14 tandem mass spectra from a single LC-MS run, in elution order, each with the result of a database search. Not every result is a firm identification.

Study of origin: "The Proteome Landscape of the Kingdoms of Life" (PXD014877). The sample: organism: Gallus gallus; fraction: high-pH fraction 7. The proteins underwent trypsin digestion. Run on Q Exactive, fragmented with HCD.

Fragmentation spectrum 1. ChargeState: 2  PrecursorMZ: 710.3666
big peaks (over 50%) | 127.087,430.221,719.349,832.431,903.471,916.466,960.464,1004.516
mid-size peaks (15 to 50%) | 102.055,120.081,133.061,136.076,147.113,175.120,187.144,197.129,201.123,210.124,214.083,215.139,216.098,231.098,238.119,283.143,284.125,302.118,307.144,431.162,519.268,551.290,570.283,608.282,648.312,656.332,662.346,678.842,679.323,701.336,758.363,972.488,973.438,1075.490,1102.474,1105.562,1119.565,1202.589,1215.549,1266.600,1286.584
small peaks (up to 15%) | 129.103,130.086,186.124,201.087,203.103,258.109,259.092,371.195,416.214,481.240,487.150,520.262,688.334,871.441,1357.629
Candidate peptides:
  LSNTTAIAEAWSR (prob. 99%)
Fragment matches:
y1: 175.120
y4: 519.268
y5: 648.312
y6: 719.349
y7: 832.431
y8: 903.471
y9: 1004.516
y10: 1105.562
b2: 201.123
b4: 416.214
b10: 972.488
y3-H2O: 430.221
y6-H2O: 701.336
y11-NH3: 1202.589
b6-H2O: 570.283
immonium E: 102.055

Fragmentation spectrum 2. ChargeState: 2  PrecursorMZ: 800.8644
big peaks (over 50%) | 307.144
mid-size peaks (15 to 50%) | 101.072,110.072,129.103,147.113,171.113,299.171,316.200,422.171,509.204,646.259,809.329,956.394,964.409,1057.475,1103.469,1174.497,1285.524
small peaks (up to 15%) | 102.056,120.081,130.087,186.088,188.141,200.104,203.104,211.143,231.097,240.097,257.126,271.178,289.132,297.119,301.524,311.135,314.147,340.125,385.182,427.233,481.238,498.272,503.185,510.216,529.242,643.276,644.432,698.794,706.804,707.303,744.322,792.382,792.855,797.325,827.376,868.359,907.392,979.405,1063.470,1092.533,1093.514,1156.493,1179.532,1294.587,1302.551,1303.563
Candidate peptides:
  LGQQAFFYHSN(deam)C(cam)K (prob. 99%)
Fragment matches:
y1: 147.113
y2: 307.144
y3: 422.171
y4: 509.204
y5: 646.259
y6: 809.329
y7: 956.394
y8: 1103.469
y9: 1174.497
y10: 1302.551
y12^2: 744.322
b2: 171.113
b3: 299.171
b4: 427.233
b5: 498.272
b9: 1092.533
b11: 1294.587
y1-H2O: 129.103
y1-NH3: 130.087
y2-H2O: 289.132
y9-H2O: 1156.493
y10-NH3: 1285.524
y10-NH3^2: 643.276
y11-H2O^2: 706.804
y11-NH3^2: 707.303
b5-NH3: 481.238
a3: 271.178
int. GQ: 186.088
int. QA: 200.104
int. QQ: 257.126
int. GQQ: 314.147
int. HSN(deam): 340.125
int. GQQA: 385.182
int. AFFY: 529.242
immonium Q: 101.072
immonium H: 110.072
immonium F: 120.081
y10 M+1: 1303.563

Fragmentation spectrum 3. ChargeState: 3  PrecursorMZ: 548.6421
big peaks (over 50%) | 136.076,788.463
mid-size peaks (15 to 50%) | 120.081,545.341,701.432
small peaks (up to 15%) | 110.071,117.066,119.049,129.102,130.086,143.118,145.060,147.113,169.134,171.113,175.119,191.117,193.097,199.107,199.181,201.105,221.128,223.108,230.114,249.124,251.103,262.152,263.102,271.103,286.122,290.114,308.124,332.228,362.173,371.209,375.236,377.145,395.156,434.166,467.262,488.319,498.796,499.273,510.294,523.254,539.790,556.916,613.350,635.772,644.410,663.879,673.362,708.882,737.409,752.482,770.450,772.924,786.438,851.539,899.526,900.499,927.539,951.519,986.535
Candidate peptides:
  VAFTGSTEVGHLIK(cam)K (prob. 70%)
  something else (prob. 30%)
Fragment matches:
y1: 147.113
y2: 332.228
y6: 752.482
y7: 851.539
y11^2: 613.350
y12^2: 663.879
y13^2: 737.409
y14^2: 772.924
b2: 171.113
y1-H2O: 129.102
y1-NH3: 130.086
a2: 143.118
immonium H: 110.071
immonium F: 120.081

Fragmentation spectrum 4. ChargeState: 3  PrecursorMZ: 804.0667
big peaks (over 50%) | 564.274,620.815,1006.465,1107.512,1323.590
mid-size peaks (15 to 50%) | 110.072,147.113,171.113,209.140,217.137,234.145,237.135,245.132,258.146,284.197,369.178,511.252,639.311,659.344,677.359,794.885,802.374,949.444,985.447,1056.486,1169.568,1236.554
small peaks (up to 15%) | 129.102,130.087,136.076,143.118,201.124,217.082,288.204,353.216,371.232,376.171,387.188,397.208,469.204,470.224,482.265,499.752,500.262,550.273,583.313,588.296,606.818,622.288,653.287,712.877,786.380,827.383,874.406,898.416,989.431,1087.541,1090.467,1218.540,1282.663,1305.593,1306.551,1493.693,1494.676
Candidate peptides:
  HVVWHPNQELLASASYDDTVK at M+1 (prob. 99%)
Fragment matches:
y1: 147.113
y7: 827.383
y8: 898.416
y9: 985.447
y10: 1056.486
y11: 1169.568
y12: 1282.663
b2: 237.135
b5: 659.344
b8^2: 499.752
b9^2: 564.274
b10^2: 620.815
b11^2: 677.359
b12^2: 712.877
y1-H2O: 129.102
y1-NH3: 130.087
a2: 209.140
int. PNQE: 469.204
immonium H: 110.072
immonium Y: 136.076

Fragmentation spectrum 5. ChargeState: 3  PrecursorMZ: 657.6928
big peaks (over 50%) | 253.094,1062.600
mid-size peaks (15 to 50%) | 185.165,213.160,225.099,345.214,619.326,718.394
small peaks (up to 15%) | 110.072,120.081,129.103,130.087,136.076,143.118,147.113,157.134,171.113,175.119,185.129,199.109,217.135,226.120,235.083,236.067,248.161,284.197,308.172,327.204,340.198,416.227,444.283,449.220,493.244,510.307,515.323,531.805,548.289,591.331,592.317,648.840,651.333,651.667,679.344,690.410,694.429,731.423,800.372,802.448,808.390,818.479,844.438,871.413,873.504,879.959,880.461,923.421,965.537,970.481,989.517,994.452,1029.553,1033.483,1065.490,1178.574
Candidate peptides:
  IVAPGK(cam)GILAADESVGSMAK (prob. 70%)
  something else (prob. 30%)
Fragment matches:
y1: 147.113
y5: 493.244
y6: 592.317
y7: 679.344
y8: 808.390
y9: 923.421
y10: 994.452
y11: 1065.490
y12: 1178.574
y17^2: 844.438
y18^2: 879.959
b2: 213.160
b3: 284.197
y1-H2O: 129.103
y1-NH3: 130.087
a2: 185.165
int. APG: 226.120
int. PGK(cam): 340.198
int. PGK(cam)GI: 510.307
y18^2 M+1: 880.461

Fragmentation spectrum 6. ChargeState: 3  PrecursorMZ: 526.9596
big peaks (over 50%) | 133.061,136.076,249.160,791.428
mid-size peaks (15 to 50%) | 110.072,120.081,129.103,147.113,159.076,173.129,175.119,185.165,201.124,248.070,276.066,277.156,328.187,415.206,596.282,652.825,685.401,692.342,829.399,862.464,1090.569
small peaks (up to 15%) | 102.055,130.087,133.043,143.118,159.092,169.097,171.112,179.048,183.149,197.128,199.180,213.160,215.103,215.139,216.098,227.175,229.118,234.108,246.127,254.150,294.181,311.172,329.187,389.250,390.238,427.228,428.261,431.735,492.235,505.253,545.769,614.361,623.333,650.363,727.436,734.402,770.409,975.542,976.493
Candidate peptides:
  LYLVDLAGSEK(cam)VSK (prob. 35%)
  something else (prob. 65%)
Fragment matches:
y1: 147.113
y6: 734.402
y7: 791.428
y8: 862.464
y8^2: 431.735
y9: 975.542
y10: 1090.569
b2: 277.156
b3: 390.238
y1-H2O: 129.103
y1-NH3: 130.087
a2: 249.160
int. AGS: 216.098
int. LVD: 328.187
immonium E: 102.055
immonium Y: 136.076

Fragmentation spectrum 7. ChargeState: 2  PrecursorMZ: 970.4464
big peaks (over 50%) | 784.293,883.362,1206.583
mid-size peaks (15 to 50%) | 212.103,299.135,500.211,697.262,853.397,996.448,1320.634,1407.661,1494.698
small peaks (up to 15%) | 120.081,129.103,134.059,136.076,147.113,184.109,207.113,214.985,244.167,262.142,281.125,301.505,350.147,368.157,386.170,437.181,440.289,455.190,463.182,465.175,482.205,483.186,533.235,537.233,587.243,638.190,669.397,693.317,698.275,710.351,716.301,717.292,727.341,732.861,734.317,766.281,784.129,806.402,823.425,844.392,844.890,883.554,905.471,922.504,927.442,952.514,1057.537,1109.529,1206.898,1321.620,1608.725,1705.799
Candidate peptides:
  FSPNSSNPIIVSC(cam)GW(diox)DK (prob. 90%)
Fragment matches:
y1: 147.113
y2: 262.142
y4: 537.233
y5: 697.262
y6: 784.293
y7: 883.362
y8: 996.448
y9: 1109.529
y10: 1206.583
y11: 1320.634
y12: 1407.661
y13: 1494.698
y14: 1608.725
y15: 1705.799
y15^2: 853.397
b5: 533.235
b7: 734.317
b10: 1057.537
y1-H2O: 129.103
y3-NH3: 463.182
y6-H2O: 766.281
y15-H2O^2: 844.392
y15-NH3^2: 844.890
b7-H2O: 716.301
b7-NH3: 717.292
a2: 207.113
int. PN-CO: 184.109
int. PN: 212.103
int. SPN-H2O: 281.125
int. SPN: 299.135
int. SPNS: 386.170
int. PNSSN: 500.211
immonium F: 120.081

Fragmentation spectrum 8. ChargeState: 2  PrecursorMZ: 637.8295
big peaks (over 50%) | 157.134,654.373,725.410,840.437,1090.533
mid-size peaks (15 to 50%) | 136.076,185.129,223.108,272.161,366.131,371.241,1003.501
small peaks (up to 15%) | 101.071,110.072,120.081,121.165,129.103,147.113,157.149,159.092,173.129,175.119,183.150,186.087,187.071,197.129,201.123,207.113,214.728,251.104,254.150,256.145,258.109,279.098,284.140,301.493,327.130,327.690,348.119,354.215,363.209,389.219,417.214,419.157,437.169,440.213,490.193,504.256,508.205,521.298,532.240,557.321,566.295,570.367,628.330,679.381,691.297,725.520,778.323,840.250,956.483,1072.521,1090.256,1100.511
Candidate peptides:
  ALSYDAPWPVR (prob. 99%)
Fragment matches:
y1: 175.119
y3: 371.241
y4: 557.321
y5: 654.373
y5^2: 327.690
y6: 725.410
y6^2: 363.209
y7: 840.437
y8: 1003.501
y9: 1090.533
b2: 185.129
b3: 272.161
y3-NH3: 354.215
y9-H2O: 1072.521
b3-H2O: 254.150
b4-H2O: 417.214
b5-H2O: 532.240
a2: 157.134
int. LS-CO: 173.129
int. DA: 187.071
int. PV: 197.129
int. LS: 201.123
int. SY-CO: 223.108
int. SY: 251.104
int. PW-CO: 256.145
int. YD: 279.098
int. PW: 284.140
int. SYD-H2O: 348.119
int. SYD: 366.131
int. SYDA: 437.169
immonium Y: 136.076
immonium W: 159.092

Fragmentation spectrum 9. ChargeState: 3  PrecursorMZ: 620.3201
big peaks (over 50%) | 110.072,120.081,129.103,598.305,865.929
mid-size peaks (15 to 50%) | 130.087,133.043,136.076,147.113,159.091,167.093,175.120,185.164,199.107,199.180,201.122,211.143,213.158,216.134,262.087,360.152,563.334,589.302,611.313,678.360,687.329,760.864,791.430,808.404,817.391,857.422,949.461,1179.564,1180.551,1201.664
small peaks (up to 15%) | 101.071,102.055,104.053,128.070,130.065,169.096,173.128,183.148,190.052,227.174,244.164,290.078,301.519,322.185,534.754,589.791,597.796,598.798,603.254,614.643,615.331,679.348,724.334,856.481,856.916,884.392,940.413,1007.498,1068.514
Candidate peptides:
  KPLFH(cam)GDSEIDQLFR (prob. 65%)
  KPLFHGDSE(cam)IDQLFR (prob. 5%)
  something else (prob. 30%)
The doubt is over which residue is modified.
Fragment matches under the best match:
y1: 175.120
y2: 322.185
y4: 563.334
y5: 678.360
y6: 791.430
y8: 1007.498
y10: 1179.564
y11^2: 687.329
y12^2: 760.864
y13^2: 817.391
y14^2: 865.929
b9: 1068.514
b9^2: 534.754
y13-H2O^2: 808.404
y14-H2O^2: 856.916
y14-NH3^2: 857.422
precursor-NH3^3: 614.643
int. PL-CO: 183.148
int. PL: 211.143
immonium Q: 101.071
immonium E: 102.055
immonium H: 110.072
immonium F: 120.081

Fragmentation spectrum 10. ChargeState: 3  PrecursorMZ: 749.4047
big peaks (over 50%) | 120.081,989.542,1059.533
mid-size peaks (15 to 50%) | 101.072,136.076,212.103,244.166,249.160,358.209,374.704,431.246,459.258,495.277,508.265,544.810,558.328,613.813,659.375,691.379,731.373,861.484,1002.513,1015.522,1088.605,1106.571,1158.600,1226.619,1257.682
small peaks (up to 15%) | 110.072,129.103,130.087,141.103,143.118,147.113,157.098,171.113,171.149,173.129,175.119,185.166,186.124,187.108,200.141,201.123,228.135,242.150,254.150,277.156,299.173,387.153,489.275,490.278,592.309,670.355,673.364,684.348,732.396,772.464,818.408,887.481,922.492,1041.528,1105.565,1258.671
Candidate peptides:
  K(cam)FTASVGIQVVGDDLTVTNPK (prob. 60%)
  (cam)-KFTASVGIQVVGDDLTVTNPK (prob. 30%)
The doubt is over which residue is modified.
Fragment matches under the best match:
y1: 147.113
y2: 244.166
y3: 358.209
y4: 459.258
y5: 558.328
y6: 659.375
y7: 772.464
y8: 887.481
y9: 1002.513
y10: 1059.533
y11: 1158.600
y12: 1257.682
b5: 592.309
b6: 691.379
b7^2: 374.704
b8: 861.484
b8^2: 431.246
b9: 989.542
b9^2: 495.277
b10: 1088.605
b10^2: 544.810
y1-H2O: 129.103
y1-NH3: 130.087
y10-H2O: 1041.528
b6-H2O: 673.364
b7-NH3: 731.373
int. GI-CO: 143.118
int. VG: 157.098
int. GI: 171.113
int. TV-CO: 173.129
int. SV: 187.108
int. QV-CO: 200.141
int. TV: 201.123
int. NP: 212.103
int. QV: 228.135
int. IQ: 242.150
int. GIQ: 299.173
int. VGDD: 387.153
immonium Q: 101.072
immonium F: 120.081

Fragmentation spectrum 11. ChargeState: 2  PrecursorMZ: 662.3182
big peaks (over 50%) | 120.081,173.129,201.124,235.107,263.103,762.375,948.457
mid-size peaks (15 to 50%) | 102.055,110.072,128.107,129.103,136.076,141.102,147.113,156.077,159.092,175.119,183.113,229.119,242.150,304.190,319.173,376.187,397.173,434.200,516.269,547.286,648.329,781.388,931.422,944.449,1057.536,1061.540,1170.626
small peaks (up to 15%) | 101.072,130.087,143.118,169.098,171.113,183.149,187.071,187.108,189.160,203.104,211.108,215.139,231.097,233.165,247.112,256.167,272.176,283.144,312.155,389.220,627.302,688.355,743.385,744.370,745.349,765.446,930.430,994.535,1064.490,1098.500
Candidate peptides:
  DFIWNTLN(deam)SGR (prob. 99%)
Fragment matches:
y1: 175.119
y3: 319.173
y4: 434.200
y5: 547.286
y6: 648.329
y7: 762.375
y8: 948.457
y9: 1061.540
b2: 263.103
b3: 376.187
y7-H2O: 744.370
y7-NH3: 745.349
y8-NH3: 931.422
a2: 235.107
int. LN(deam)-CO: 201.124
int. TL: 215.139
int. LN(deam): 229.119
immonium F: 120.081
immonium W: 159.092

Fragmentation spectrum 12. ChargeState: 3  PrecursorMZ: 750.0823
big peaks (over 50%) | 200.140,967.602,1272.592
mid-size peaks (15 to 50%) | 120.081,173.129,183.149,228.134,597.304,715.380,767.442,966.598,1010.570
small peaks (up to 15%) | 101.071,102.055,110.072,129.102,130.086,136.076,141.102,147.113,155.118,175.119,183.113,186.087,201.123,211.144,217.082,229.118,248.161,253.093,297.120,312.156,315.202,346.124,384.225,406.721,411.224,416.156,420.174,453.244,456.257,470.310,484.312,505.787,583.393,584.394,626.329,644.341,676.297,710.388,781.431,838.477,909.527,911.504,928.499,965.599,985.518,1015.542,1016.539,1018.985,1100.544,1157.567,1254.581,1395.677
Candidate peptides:
  PSAFVAAAPVVVETAAPAAAAAPAK (prob. 90%)
Fragment matches:
y1: 147.113
y3: 315.202
y9: 767.442
y9^2: 384.225
y10: 838.477
y12^2: 505.787
b7: 644.341
b8: 715.380
b10: 911.504
b11: 1010.570
y1-H2O: 129.102
y1-NH3: 130.086
y2-H2O: 200.140
y2-NH3: 201.123
b7-H2O: 626.329
a3: 228.134
int. PAAAAA: 453.244
immonium E: 102.055
immonium F: 120.081

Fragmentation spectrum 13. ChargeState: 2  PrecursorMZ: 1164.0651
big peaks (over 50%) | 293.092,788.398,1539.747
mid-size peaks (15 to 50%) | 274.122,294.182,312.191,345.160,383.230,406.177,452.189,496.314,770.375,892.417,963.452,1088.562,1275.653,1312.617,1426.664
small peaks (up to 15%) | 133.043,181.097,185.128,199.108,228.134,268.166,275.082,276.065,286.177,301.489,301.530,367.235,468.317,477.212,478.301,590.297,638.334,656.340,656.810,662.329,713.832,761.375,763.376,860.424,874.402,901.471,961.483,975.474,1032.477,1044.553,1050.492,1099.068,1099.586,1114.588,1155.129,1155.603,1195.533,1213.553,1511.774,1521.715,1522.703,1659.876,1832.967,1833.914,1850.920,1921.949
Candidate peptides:
  ADHQPLTEASYVNIPTIALC(cam)N (prob. 50%)
  ADHQPLTEASYVNLPTIALC(cam)N (prob. 50%)
I/L variants: identical fragment masses.
Fragment matches under the best match:
y2: 293.092
y3: 406.177
y4: 477.212
y5: 590.297
y7: 788.398
y8: 901.471
y10: 1114.588
b4: 452.189
b6: 662.329
b7: 763.376
b8: 892.417
b9: 963.452
b10: 1050.492
b11: 1213.553
b12: 1312.617
b12^2: 656.810
b13: 1426.664
b13^2: 713.832
b14: 1539.747
b14^2: 770.375
b17: 1850.920
b18: 1921.949
b18^2: 961.483
y2-H2O: 275.082
y2-NH3: 276.065
b8-H2O: 874.402
b10-H2O: 1032.477
b11-H2O: 1195.533
b14-H2O: 1521.715
b14-NH3: 1522.703
b14-H2O^2: 761.375
b16-H2O^2: 860.424
b17-NH3: 1833.914
int. PT-H2O: 181.097
int. IA: 185.128
int. PT: 199.108
int. NI: 228.134
int. TIA-H2O: 268.166
int. LC(cam): 274.122
int. TIA: 286.177
int. PLT-H2O: 294.182
int. PLT: 312.191
int. ALC(cam): 345.160
int. PTIA: 383.230
int. PTIAL: 496.314
int. PTIALC(cam): 656.340
immonium C(cam): 133.043

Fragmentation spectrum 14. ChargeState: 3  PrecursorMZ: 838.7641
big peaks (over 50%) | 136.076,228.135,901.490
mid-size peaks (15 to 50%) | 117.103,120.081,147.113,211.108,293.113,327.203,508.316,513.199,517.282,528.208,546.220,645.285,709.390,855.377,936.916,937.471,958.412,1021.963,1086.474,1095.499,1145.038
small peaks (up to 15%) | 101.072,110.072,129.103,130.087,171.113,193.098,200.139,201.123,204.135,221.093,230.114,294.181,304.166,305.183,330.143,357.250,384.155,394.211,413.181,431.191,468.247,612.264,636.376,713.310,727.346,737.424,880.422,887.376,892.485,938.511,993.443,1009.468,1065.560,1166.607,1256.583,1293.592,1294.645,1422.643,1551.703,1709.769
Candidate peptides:
  GYYEVTPPTLVQTQVEGGSTLFK (prob. 99%)
Fragment matches:
y1: 147.113
y2: 294.181
y3^2: 204.135
y4: 508.316
y7: 709.390
y10: 1065.560
y11: 1166.607
y17^2: 901.490
b2: 221.093
b3: 384.155
b4: 513.199
b5: 612.264
b6: 713.310
y1-H2O: 129.103
y1-NH3: 130.087
y17-H2O^2: 892.485
a2: 193.098
int. PPTLVQ: 636.376
immonium Q: 101.072
immonium F: 120.081
immonium Y: 136.076